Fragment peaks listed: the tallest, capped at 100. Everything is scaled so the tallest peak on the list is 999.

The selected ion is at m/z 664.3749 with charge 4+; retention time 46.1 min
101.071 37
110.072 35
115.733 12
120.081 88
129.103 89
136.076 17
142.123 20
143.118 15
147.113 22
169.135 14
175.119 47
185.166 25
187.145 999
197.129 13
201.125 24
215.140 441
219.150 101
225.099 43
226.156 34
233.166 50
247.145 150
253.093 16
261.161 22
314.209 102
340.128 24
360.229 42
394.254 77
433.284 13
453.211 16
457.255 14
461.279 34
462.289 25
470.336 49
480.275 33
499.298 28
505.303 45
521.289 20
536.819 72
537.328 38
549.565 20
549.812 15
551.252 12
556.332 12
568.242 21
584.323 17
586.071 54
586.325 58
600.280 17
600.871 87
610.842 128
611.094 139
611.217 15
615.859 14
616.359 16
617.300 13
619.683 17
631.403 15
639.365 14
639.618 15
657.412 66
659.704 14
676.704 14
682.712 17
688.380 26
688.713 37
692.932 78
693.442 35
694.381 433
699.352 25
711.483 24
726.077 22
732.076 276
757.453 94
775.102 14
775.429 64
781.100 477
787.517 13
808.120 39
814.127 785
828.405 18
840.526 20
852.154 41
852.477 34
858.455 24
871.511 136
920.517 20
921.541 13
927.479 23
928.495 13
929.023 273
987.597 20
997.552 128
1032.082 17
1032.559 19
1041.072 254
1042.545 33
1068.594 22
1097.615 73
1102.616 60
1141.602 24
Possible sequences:
  TIVFISHDLDEALKLGDRIVLMR	99%
PTMs: none; Monoisotopic mass: 2653.4625 Da; Precursor error: +3.0 ppm; Source protein: Glycine/betaine/L-proline ABC transporter, ATP binding protein (DVU_2299, Q729Q1); Location: 216-238; Organism: Nitratidesulfovibrio vulgaris; Neutral mass: 2653.470 Da; Order not shown by the fragments: T1-I2, L9-D10, G16-D17, I19-M22
Peak identities:
- y1, 175.12
- y5, 631.40
- y6 2+, 394.25
- y8 2+, 480.28
- y9 2+, 536.82
- y10 2+, 600.87
- y11 2+, 657.41
- y12 2+, 692.93
- y12 3+, 462.29
- y13 2+, 757.45
- y13 3+, 505.30
- y15 2+, 871.51
- y16 2+, 929.02
- y16 3+, 619.68
- y17 2+, 997.55
- y18 2+, 1041.07
- y18 3+, 694.38
- y19 2+, 1097.62
- y19 3+, 732.08
- y20 3+, 781.10
- y21 3+, 814.13
- y21 4+, 610.84
- b2, 215.14
- b3, 314.21
- b4, 461.28
- b10, 1141.60
- y16-NH3 2+, 920.52
- y18-NH3 2+, 1032.56
- b2-H2O, 197.13
- a2, 187.15
- a4, 433.28
- int(IS), 201.13
- int(VF-CO), 219.15
- int(SH), 225.10
- int(FI-CO), 233.17
- int(VF), 247.15
- int(HD), 253.09
- int(FI), 261.16
- int(SHD), 340.13
- int(IVF), 360.23
- int(ISHD), 453.21
- imm(H), 110.07
- imm(F), 120.08
- y21 4+ 13C, 611.09

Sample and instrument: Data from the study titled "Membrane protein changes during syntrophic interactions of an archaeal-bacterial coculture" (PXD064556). Species in the dataset: Nitratidesulfovibrio vulgaris str. Hildenborough and Methanococcus maripaludis S2. The sample: material: whole cells; medium: CCMA medium, anaerobic, 37 °C; time: stationary phase. Protease for the digest: trypsin. Peptides were fragmented with HCD and the spectra were recorded on Orbitrap Exploris 480.